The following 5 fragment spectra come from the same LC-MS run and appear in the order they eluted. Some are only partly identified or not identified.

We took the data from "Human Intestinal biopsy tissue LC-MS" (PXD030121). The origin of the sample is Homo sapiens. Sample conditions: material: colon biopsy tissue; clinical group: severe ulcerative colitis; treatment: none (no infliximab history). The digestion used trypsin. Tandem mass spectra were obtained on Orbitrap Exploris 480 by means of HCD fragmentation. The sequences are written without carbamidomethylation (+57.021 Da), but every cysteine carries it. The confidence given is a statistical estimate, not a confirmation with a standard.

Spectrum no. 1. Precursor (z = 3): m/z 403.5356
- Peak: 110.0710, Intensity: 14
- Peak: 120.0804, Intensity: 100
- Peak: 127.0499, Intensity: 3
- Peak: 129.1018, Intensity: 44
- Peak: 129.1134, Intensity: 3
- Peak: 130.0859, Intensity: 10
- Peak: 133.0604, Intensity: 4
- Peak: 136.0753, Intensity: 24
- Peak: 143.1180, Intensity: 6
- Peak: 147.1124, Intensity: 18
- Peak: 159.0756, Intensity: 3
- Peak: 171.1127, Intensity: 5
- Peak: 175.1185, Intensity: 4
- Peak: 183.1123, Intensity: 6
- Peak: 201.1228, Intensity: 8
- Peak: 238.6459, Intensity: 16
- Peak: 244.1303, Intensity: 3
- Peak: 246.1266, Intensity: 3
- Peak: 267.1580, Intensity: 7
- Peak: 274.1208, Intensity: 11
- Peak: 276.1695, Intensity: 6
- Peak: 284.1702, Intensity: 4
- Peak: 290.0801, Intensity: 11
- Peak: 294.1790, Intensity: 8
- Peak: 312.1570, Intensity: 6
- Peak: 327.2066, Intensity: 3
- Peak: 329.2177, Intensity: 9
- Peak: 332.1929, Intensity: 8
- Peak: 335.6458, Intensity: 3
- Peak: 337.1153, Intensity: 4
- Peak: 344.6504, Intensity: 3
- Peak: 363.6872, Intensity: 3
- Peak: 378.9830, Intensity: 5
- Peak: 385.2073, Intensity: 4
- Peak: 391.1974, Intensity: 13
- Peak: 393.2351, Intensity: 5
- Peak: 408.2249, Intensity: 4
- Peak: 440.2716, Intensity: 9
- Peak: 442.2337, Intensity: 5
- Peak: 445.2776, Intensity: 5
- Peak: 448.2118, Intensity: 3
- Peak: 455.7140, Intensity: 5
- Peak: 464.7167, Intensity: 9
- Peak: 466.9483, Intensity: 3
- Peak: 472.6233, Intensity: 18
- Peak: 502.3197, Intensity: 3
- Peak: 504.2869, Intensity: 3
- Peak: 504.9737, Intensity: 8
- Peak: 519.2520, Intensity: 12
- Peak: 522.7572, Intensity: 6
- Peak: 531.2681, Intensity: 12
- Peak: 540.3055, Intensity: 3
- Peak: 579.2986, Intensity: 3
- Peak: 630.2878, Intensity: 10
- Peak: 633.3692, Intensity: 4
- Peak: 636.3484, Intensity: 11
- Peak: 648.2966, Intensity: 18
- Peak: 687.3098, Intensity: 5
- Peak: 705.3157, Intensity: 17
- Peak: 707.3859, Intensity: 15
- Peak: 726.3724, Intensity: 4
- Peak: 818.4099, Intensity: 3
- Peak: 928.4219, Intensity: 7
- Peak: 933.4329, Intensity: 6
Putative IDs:
1. FKDLGEE(-18.01)NFK	70%
2. FKDLGE(-18.01)ENFK	20%
Too few site-determining ions to place the modification firmly.
Protein's organism: Homo sapiens
Fragment annotation (top candidate):
- Peak: 110.0710, Intensity: 14 [unknown]
- Peak: 120.0804, Intensity: 100 [immonium F]
- Peak: 127.0499, Intensity: 3 [unknown]
- Peak: 129.1018, Intensity: 44 [y_1-H2O]
- Peak: 129.1134, Intensity: 3 [unknown]
- Peak: 130.0859, Intensity: 10 [y_1-NH3]
- Peak: 133.0604, Intensity: 4 [unknown]
- Peak: 136.0753, Intensity: 24 [unknown]
- Peak: 143.1180, Intensity: 6 [internal LG-CO]
- Peak: 147.1124, Intensity: 18 [y_1]
- Peak: 159.0756, Intensity: 3 [unknown]
- Peak: 171.1127, Intensity: 5 [internal LG]
- Peak: 175.1185, Intensity: 4 [unknown]
- Peak: 183.1123, Intensity: 6 [unknown]
- Peak: 201.1228, Intensity: 8 [unknown]
- Peak: 238.6459, Intensity: 16 [unknown]
- Peak: 244.1303, Intensity: 3 [b_4-NH3 2+]
- Peak: 246.1266, Intensity: 3 [unknown]
- Peak: 267.1580, Intensity: 7 [unknown]
- Peak: 274.1208, Intensity: 11 [unknown]
- Peak: 276.1695, Intensity: 6 [b_2]
- Peak: 284.1702, Intensity: 4 [unknown]
- Peak: 290.0801, Intensity: 11 [unknown]
- Peak: 294.1790, Intensity: 8 [y_2]
- Peak: 312.1570, Intensity: 6 [unknown]
- Peak: 327.2066, Intensity: 3 [unknown]
- Peak: 329.2177, Intensity: 9 [unknown]
- Peak: 332.1929, Intensity: 8 [unknown]
- Peak: 335.6458, Intensity: 3 [unknown]
- Peak: 337.1153, Intensity: 4 [unknown]
- Peak: 344.6504, Intensity: 3 [y_6-NH3 2+]
- Peak: 363.6872, Intensity: 3 [unknown]
- Peak: 378.9830, Intensity: 5 [unknown]
- Peak: 385.2073, Intensity: 4 [unknown]
- Peak: 391.1974, Intensity: 13 [b_3]
- Peak: 393.2351, Intensity: 5 [unknown]
- Peak: 408.2249, Intensity: 4 [y_3]
- Peak: 440.2716, Intensity: 9 [unknown]
- Peak: 442.2337, Intensity: 5 [unknown]
- Peak: 445.2776, Intensity: 5 [unknown]
- Peak: 448.2118, Intensity: 3 [unknown]
- Peak: 455.7140, Intensity: 5 [unknown]
- Peak: 464.7167, Intensity: 9 [unknown]
- Peak: 466.9483, Intensity: 3 [unknown]
- Peak: 472.6233, Intensity: 18 [unknown]
- Peak: 502.3197, Intensity: 3 [unknown]
- Peak: 504.2869, Intensity: 3 [b_4]
- Peak: 504.9737, Intensity: 8 [unknown]
- Peak: 519.2520, Intensity: 12 [y_4]
- Peak: 522.7572, Intensity: 6 [y_9-NH3 2+]
- Peak: 531.2681, Intensity: 12 [y_9 2+]
- Peak: 540.3055, Intensity: 3 [unknown]
- Peak: 579.2986, Intensity: 3 [unknown]
- Peak: 630.2878, Intensity: 10 [y_5-H2O]
- Peak: 633.3692, Intensity: 4 [unknown]
- Peak: 636.3484, Intensity: 11 [unknown]
- Peak: 648.2966, Intensity: 18 [y_5]
- Peak: 687.3098, Intensity: 5 [y_6-H2O]
- Peak: 705.3157, Intensity: 17 [y_6]
- Peak: 707.3859, Intensity: 15 [unknown]
- Peak: 726.3724, Intensity: 4 [unknown]
- Peak: 818.4099, Intensity: 3 [y_7]
- Peak: 928.4219, Intensity: 7 [unknown]
- Peak: 933.4329, Intensity: 6 [y_8]

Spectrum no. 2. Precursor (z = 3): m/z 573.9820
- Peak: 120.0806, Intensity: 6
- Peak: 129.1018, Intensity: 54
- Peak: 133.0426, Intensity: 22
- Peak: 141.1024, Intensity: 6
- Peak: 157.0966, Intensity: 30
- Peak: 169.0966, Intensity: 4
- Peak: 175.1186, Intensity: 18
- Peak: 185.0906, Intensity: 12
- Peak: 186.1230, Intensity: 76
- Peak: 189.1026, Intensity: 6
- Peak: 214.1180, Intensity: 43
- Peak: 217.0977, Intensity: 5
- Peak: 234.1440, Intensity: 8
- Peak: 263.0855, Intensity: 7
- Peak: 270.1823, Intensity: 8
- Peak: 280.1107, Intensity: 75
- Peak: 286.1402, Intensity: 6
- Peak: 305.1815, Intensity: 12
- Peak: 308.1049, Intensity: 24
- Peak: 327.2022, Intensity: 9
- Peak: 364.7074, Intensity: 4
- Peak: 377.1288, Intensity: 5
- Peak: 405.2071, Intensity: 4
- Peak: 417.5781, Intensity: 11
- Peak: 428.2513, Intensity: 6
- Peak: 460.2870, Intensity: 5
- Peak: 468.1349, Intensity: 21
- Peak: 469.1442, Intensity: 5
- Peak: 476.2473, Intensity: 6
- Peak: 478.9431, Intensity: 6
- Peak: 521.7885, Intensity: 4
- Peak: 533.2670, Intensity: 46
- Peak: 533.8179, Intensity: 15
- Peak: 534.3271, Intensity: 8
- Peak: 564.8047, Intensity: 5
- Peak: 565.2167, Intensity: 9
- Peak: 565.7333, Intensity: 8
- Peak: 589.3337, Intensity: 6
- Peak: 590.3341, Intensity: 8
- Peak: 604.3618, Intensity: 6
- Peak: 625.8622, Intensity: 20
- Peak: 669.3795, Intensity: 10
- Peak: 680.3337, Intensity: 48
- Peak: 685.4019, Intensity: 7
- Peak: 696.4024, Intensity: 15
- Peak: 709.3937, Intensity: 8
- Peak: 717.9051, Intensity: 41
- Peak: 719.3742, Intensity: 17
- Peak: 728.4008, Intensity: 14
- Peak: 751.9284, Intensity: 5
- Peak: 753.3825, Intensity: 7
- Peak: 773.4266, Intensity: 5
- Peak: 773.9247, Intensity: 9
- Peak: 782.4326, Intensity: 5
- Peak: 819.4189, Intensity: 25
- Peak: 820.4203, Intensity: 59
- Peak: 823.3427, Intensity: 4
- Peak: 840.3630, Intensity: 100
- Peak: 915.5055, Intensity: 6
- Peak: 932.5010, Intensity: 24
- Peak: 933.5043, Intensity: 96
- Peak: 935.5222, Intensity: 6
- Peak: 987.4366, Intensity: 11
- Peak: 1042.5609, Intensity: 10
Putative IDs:
1. GVEPSPSPIKPGDIK(+43.01)R	35%
Fragment annotation:
- Peak: 120.0806, Intensity: 6 [unknown]
- Peak: 129.1018, Intensity: 54 [a_2]
- Peak: 133.0426, Intensity: 22 [unknown]
- Peak: 141.1024, Intensity: 6 [unknown]
- Peak: 157.0966, Intensity: 30 [b_2]
- Peak: 169.0966, Intensity: 4 [unknown]
- Peak: 175.1186, Intensity: 18 [y_1]
- Peak: 185.0906, Intensity: 12 [unknown]
- Peak: 186.1230, Intensity: 76 [unknown]
- Peak: 189.1026, Intensity: 6 [unknown]
- Peak: 214.1180, Intensity: 43 [unknown]
- Peak: 217.0977, Intensity: 5 [unknown]
- Peak: 234.1440, Intensity: 8 [unknown]
- Peak: 263.0855, Intensity: 7 [unknown]
- Peak: 270.1823, Intensity: 8 [unknown]
- Peak: 280.1107, Intensity: 75 [unknown]
- Peak: 286.1402, Intensity: 6 [b_3]
- Peak: 305.1815, Intensity: 12 [unknown]
- Peak: 308.1049, Intensity: 24 [unknown]
- Peak: 327.2022, Intensity: 9 [unknown]
- Peak: 364.7074, Intensity: 4 [y_6 2+]
- Peak: 377.1288, Intensity: 5 [unknown]
- Peak: 405.2071, Intensity: 4 [unknown]
- Peak: 417.5781, Intensity: 11 [unknown]
- Peak: 428.2513, Intensity: 6 [unknown]
- Peak: 460.2870, Intensity: 5 [unknown]
- Peak: 468.1349, Intensity: 21 [unknown]
- Peak: 469.1442, Intensity: 5 [unknown]
- Peak: 476.2473, Intensity: 6 [unknown]
- Peak: 478.9431, Intensity: 6 [y_13 3+]
- Peak: 521.7885, Intensity: 4 [unknown]
- Peak: 533.2670, Intensity: 46 [unknown]
- Peak: 533.8179, Intensity: 15 [y_9 2+]
- Peak: 534.3271, Intensity: 8 [unknown]
- Peak: 564.8047, Intensity: 5 [b_12-H2O 2+]
- Peak: 565.2167, Intensity: 9 [unknown]
- Peak: 565.7333, Intensity: 8 [unknown]
- Peak: 589.3337, Intensity: 6 [unknown]
- Peak: 590.3341, Intensity: 8 [unknown]
- Peak: 604.3618, Intensity: 6 [unknown]
- Peak: 625.8622, Intensity: 20 [y_11 2+]
- Peak: 669.3795, Intensity: 10 [y_12 2+]
- Peak: 680.3337, Intensity: 48 [unknown]
- Peak: 685.4019, Intensity: 7 [unknown]
- Peak: 696.4024, Intensity: 15 [unknown]
- Peak: 709.3937, Intensity: 8 [y_13-NH3 2+]
- Peak: 717.9051, Intensity: 41 [y_13 2+]
- Peak: 719.3742, Intensity: 17 [unknown]
- Peak: 728.4008, Intensity: 14 [y_6]
- Peak: 751.9284, Intensity: 5 [unknown]
- Peak: 753.3825, Intensity: 7 [unknown]
- Peak: 773.4266, Intensity: 5 [b_15 2+]
- Peak: 773.9247, Intensity: 9 [y_14-NH3 2+]
- Peak: 782.4326, Intensity: 5 [y_14 2+]
- Peak: 819.4189, Intensity: 25 [unknown]
- Peak: 820.4203, Intensity: 59 [unknown]
- Peak: 823.3427, Intensity: 4 [unknown]
- Peak: 840.3630, Intensity: 100 [unknown]
- Peak: 915.5055, Intensity: 6 [unknown]
- Peak: 932.5010, Intensity: 24 [unknown]
- Peak: 933.5043, Intensity: 96 [unknown]
- Peak: 935.5222, Intensity: 6 [unknown]
- Peak: 987.4366, Intensity: 11 [unknown]
- Peak: 1042.5609, Intensity: 10 [unknown]

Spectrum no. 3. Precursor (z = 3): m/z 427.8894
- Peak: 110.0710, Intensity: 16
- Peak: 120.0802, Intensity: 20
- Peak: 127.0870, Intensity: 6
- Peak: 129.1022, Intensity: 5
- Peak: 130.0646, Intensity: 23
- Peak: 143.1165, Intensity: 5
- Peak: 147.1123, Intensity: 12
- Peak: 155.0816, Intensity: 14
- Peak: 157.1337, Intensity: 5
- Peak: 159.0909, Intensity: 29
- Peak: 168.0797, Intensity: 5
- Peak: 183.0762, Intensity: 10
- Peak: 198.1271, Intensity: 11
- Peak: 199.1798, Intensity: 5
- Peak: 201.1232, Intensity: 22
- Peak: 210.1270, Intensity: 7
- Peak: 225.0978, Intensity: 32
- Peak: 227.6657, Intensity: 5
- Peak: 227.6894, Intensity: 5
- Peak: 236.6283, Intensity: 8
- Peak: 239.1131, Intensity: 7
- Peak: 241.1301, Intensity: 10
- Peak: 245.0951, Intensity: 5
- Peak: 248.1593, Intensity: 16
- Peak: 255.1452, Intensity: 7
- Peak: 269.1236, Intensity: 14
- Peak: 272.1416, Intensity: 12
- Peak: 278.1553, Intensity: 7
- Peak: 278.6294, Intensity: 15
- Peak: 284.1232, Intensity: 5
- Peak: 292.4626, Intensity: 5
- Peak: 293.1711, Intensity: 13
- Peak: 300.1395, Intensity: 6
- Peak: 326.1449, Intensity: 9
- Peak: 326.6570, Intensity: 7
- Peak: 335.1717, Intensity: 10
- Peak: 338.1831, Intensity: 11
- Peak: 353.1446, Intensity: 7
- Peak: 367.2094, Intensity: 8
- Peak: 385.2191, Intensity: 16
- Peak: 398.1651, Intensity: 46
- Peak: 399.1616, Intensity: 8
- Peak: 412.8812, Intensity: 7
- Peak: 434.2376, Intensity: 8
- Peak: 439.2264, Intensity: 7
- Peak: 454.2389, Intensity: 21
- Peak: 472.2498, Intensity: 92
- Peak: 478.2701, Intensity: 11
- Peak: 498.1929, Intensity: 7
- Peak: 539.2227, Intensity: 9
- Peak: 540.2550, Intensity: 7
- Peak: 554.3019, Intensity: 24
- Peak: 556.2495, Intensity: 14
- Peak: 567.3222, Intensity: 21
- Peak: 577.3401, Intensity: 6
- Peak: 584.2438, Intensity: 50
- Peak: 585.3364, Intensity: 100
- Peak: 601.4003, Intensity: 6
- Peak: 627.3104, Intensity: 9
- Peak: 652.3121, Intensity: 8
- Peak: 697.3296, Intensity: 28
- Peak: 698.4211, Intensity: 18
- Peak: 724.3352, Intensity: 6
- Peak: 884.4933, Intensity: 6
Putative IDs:
1. NT(-18.01)AEWLLSHTK	50%
2. NTAE(-18.01)WLLSHTK	35%
Too few site-determining ions to place the modification firmly.
Protein's organism: Homo sapiens
Fragment annotation (top candidate):
- Peak: 110.0710, Intensity: 16 [immonium H]
- Peak: 120.0802, Intensity: 20 [unknown]
- Peak: 127.0870, Intensity: 6 [internal T(-18.01)A-CO]
- Peak: 129.1022, Intensity: 5 [y_1-H2O]
- Peak: 130.0646, Intensity: 23 [unknown]
- Peak: 143.1165, Intensity: 5 [unknown]
- Peak: 147.1123, Intensity: 12 [y_1]
- Peak: 155.0816, Intensity: 14 [internal T(-18.01)A]
- Peak: 157.1337, Intensity: 5 [unknown]
- Peak: 159.0909, Intensity: 29 [immonium W]
- Peak: 168.0797, Intensity: 5 [unknown]
- Peak: 183.0762, Intensity: 10 [unknown]
- Peak: 198.1271, Intensity: 11 [unknown]
- Peak: 199.1798, Intensity: 5 [unknown]
- Peak: 201.1232, Intensity: 22 [internal LS]
- Peak: 210.1270, Intensity: 7 [unknown]
- Peak: 225.0978, Intensity: 32 [internal SH]
- Peak: 227.6657, Intensity: 5 [unknown]
- Peak: 227.6894, Intensity: 5 [unknown]
- Peak: 236.6283, Intensity: 8 [y_4 2+]
- Peak: 239.1131, Intensity: 7 [internal HT]
- Peak: 241.1301, Intensity: 10 [a_3]
- Peak: 245.0951, Intensity: 5 [unknown]
- Peak: 248.1593, Intensity: 16 [y_2]
- Peak: 255.1452, Intensity: 7 [unknown]
- Peak: 269.1236, Intensity: 14 [b_3]
- Peak: 272.1416, Intensity: 12 [unknown]
- Peak: 278.1553, Intensity: 7 [unknown]
- Peak: 278.6294, Intensity: 15 [unknown]
- Peak: 284.1232, Intensity: 5 [internal T(-18.01)AE]
- Peak: 292.4626, Intensity: 5 [unknown]
- Peak: 293.1711, Intensity: 13 [y_5 2+]
- Peak: 300.1395, Intensity: 6 [unknown]
- Peak: 326.1449, Intensity: 9 [internal SHT]
- Peak: 326.6570, Intensity: 7 [unknown]
- Peak: 335.1717, Intensity: 10 [unknown]
- Peak: 338.1831, Intensity: 11 [internal LSH]
- Peak: 353.1446, Intensity: 7 [unknown]
- Peak: 367.2094, Intensity: 8 [y_3-H2O]
- Peak: 385.2191, Intensity: 16 [y_3]
- Peak: 398.1651, Intensity: 46 [b_4]
- Peak: 399.1616, Intensity: 8 [unknown]
- Peak: 412.8812, Intensity: 7 [unknown]
- Peak: 434.2376, Intensity: 8 [y_7-NH3 2+]
- Peak: 439.2264, Intensity: 7 [internal LSHT]
- Peak: 454.2389, Intensity: 21 [y_4-H2O]
- Peak: 472.2498, Intensity: 92 [y_4]
- Peak: 478.2701, Intensity: 11 [unknown]
- Peak: 498.1929, Intensity: 7 [unknown]
- Peak: 539.2227, Intensity: 9 [unknown]
- Peak: 540.2550, Intensity: 7 [unknown]
- Peak: 554.3019, Intensity: 24 [unknown]
- Peak: 556.2495, Intensity: 14 [a_5]
- Peak: 567.3222, Intensity: 21 [y_5-H2O]
- Peak: 577.3401, Intensity: 6 [unknown]
- Peak: 584.2438, Intensity: 50 [b_5]
- Peak: 585.3364, Intensity: 100 [y_5]
- Peak: 601.4003, Intensity: 6 [unknown]
- Peak: 627.3104, Intensity: 9 [unknown]
- Peak: 652.3121, Intensity: 8 [unknown]
- Peak: 697.3296, Intensity: 28 [b_6]
- Peak: 698.4211, Intensity: 18 [y_6]
- Peak: 724.3352, Intensity: 6 [unknown]
- Peak: 884.4933, Intensity: 6 [y_7]

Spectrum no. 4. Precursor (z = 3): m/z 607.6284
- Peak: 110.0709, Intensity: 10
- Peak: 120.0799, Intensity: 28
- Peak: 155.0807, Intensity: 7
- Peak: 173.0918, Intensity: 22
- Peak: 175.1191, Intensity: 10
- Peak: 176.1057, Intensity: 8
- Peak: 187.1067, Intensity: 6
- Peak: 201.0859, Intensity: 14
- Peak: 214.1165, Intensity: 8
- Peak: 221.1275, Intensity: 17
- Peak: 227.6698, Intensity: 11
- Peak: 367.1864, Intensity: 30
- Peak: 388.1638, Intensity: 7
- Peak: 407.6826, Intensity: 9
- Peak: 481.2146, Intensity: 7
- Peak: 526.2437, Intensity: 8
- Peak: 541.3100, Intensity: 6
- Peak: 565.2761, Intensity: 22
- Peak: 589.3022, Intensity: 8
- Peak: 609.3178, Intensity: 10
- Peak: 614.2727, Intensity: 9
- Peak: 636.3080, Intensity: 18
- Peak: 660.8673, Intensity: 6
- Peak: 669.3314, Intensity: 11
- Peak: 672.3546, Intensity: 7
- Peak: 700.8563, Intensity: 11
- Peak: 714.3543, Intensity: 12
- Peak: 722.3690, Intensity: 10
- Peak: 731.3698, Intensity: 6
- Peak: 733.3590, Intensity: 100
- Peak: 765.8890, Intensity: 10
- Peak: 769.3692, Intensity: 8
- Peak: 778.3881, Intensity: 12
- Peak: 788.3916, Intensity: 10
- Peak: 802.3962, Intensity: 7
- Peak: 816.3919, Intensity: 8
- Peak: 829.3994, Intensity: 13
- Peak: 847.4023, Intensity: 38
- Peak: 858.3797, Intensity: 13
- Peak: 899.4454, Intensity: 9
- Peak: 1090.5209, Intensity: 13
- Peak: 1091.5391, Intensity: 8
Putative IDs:
1. AEGSVTSVGSVNPAENFR	90%
Intensity explained: 60% | Backbone bonds with an ion: 8 of 17 | Protein's organism: Homo sapiens | Peptide ends: one end was not made by the enzyme
Fragment annotation:
- Peak: 110.0709, Intensity: 10 [unknown]
- Peak: 120.0799, Intensity: 28 [immonium F]
- Peak: 155.0807, Intensity: 7 [unknown]
- Peak: 173.0918, Intensity: 22 [a_2]
- Peak: 175.1191, Intensity: 10 [y_1]
- Peak: 176.1057, Intensity: 8 [unknown]
- Peak: 187.1067, Intensity: 6 [internal SV]
- Peak: 201.0859, Intensity: 14 [b_2]
- Peak: 214.1165, Intensity: 8 [internal VN]
- Peak: 221.1275, Intensity: 17 [unknown]
- Peak: 227.6698, Intensity: 11 [unknown]
- Peak: 367.1864, Intensity: 30 [y_6 2+]
- Peak: 388.1638, Intensity: 7 [unknown]
- Peak: 407.6826, Intensity: 9 [unknown]
- Peak: 481.2146, Intensity: 7 [unknown]
- Peak: 526.2437, Intensity: 8 [unknown]
- Peak: 541.3100, Intensity: 6 [unknown]
- Peak: 565.2761, Intensity: 22 [y_4]
- Peak: 589.3022, Intensity: 8 [unknown]
- Peak: 609.3178, Intensity: 10 [unknown]
- Peak: 614.2727, Intensity: 9 [b_7-H2O]
- Peak: 636.3080, Intensity: 18 [y_5]
- Peak: 660.8673, Intensity: 6 [unknown]
- Peak: 669.3314, Intensity: 11 [unknown]
- Peak: 672.3546, Intensity: 7 [unknown]
- Peak: 700.8563, Intensity: 11 [unknown]
- Peak: 714.3543, Intensity: 12 [unknown]
- Peak: 722.3690, Intensity: 10 [unknown]
- Peak: 731.3698, Intensity: 6 [b_8]
- Peak: 733.3590, Intensity: 100 [y_6]
- Peak: 765.8890, Intensity: 10 [unknown]
- Peak: 769.3692, Intensity: 8 [unknown]
- Peak: 778.3881, Intensity: 12 [unknown]
- Peak: 788.3916, Intensity: 10 [b_9]
- Peak: 802.3962, Intensity: 7 [y_16-NH3 2+]
- Peak: 816.3919, Intensity: 8 [unknown]
- Peak: 829.3994, Intensity: 13 [y_7-H2O]
- Peak: 847.4023, Intensity: 38 [y_7]
- Peak: 858.3797, Intensity: 13 [unknown]
- Peak: 899.4454, Intensity: 9 [unknown]
- Peak: 1090.5209, Intensity: 13 [y_10]
- Peak: 1091.5391, Intensity: 8 [unknown]

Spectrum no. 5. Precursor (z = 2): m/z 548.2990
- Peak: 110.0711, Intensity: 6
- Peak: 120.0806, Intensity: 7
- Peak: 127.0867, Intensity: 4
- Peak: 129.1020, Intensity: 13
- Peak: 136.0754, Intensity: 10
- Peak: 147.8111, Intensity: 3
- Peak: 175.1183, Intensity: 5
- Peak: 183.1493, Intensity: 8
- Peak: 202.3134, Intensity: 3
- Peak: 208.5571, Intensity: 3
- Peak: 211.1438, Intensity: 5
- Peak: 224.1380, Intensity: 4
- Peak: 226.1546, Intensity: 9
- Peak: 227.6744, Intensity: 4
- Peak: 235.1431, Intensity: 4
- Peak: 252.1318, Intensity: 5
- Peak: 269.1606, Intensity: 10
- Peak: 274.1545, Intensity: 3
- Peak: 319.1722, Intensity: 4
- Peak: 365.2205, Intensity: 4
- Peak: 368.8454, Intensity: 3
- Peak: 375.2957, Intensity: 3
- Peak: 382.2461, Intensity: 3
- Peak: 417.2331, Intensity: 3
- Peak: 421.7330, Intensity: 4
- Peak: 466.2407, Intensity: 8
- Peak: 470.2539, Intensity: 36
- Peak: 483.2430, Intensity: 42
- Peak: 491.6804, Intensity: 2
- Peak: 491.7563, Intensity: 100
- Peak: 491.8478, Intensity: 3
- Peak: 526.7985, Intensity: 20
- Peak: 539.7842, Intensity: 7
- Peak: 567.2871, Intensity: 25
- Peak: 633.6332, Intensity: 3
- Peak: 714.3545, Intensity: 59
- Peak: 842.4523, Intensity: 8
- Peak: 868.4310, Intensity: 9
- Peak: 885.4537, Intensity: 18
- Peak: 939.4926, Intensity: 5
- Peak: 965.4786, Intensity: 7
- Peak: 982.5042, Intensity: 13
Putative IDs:
1. IPK(+43.01)FTFSGR	90%
Intensity explained: 68% | Backbone bonds with an ion: 7 of 8 | Protein's organism: Homo sapiens
Fragment annotation:
- Peak: 110.0711, Intensity: 6 [unknown]
- Peak: 120.0806, Intensity: 7 [immonium F]
- Peak: 127.0867, Intensity: 4 [unknown]
- Peak: 129.1020, Intensity: 13 [unknown]
- Peak: 136.0754, Intensity: 10 [unknown]
- Peak: 147.8111, Intensity: 3 [unknown]
- Peak: 175.1183, Intensity: 5 [y_1]
- Peak: 183.1493, Intensity: 8 [a_2]
- Peak: 202.3134, Intensity: 3 [unknown]
- Peak: 208.5571, Intensity: 3 [unknown]
- Peak: 211.1438, Intensity: 5 [b_2]
- Peak: 224.1380, Intensity: 4 [unknown]
- Peak: 226.1546, Intensity: 9 [unknown]
- Peak: 227.6744, Intensity: 4 [unknown]
- Peak: 235.1431, Intensity: 4 [unknown]
- Peak: 252.1318, Intensity: 5 [unknown]
- Peak: 269.1606, Intensity: 10 [internal PK(+43.01)]
- Peak: 274.1545, Intensity: 3 [unknown]
- Peak: 319.1722, Intensity: 4 [y_3]
- Peak: 365.2205, Intensity: 4 [b_3-NH3]
- Peak: 368.8454, Intensity: 3 [unknown]
- Peak: 375.2957, Intensity: 3 [unknown]
- Peak: 382.2461, Intensity: 3 [b_3]
- Peak: 417.2331, Intensity: 3 [unknown]
- Peak: 421.7330, Intensity: 4 [unknown]
- Peak: 466.2407, Intensity: 8 [y_4]
- Peak: 470.2539, Intensity: 36 [unknown]
- Peak: 483.2430, Intensity: 42 [y_8-NH3 2+]
- Peak: 491.6804, Intensity: 2 [unknown]
- Peak: 491.7563, Intensity: 100 [y_8 2+]
- Peak: 491.8478, Intensity: 3 [unknown]
- Peak: 526.7985, Intensity: 20 [unknown]
- Peak: 539.7842, Intensity: 7 [precursor-NH3 2+]
- Peak: 567.2871, Intensity: 25 [y_5]
- Peak: 633.6332, Intensity: 3 [unknown]
- Peak: 714.3545, Intensity: 59 [y_6]
- Peak: 842.4523, Intensity: 8 [unknown]
- Peak: 868.4310, Intensity: 9 [y_7-NH3]
- Peak: 885.4537, Intensity: 18 [y_7]
- Peak: 939.4926, Intensity: 5 [unknown]
- Peak: 965.4786, Intensity: 7 [y_8-NH3]
- Peak: 982.5042, Intensity: 13 [y_8]